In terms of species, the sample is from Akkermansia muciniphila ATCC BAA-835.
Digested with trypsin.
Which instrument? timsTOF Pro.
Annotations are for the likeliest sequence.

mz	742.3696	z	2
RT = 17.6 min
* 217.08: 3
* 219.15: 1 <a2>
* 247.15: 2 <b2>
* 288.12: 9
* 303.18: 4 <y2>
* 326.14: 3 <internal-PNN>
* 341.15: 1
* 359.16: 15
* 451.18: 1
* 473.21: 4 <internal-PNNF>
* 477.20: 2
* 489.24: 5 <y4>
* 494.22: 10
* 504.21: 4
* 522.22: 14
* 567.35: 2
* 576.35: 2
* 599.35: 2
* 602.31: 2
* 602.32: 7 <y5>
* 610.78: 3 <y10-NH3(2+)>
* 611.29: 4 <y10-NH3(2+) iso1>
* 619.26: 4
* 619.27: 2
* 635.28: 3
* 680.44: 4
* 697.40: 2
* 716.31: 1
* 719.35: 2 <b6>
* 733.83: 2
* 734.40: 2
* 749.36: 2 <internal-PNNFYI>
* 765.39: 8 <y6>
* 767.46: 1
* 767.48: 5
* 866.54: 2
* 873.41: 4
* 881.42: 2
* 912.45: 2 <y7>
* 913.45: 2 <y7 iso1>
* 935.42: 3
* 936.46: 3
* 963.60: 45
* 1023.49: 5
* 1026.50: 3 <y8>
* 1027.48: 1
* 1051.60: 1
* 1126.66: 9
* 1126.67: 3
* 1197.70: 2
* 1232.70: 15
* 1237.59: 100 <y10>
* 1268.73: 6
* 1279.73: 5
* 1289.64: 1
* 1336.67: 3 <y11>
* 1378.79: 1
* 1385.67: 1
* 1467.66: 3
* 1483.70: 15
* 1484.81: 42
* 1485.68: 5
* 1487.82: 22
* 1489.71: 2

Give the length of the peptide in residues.
12 residues long.

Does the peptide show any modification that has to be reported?
Nope.

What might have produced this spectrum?
FVPNNFYIADQR
Match confidence: very high
Further peaks fit a co-eluting peptide: SEAAYPVSGLLIHK/2 at m/z 742.91, with b2 217.08, b3 288.12, b4 359.16, b5 522.22, b6 619.27, y6 680.44, y7 767.48, y8 866.54, y9 963.60, y10 1126.66, y11 1197.70, y12 1268.73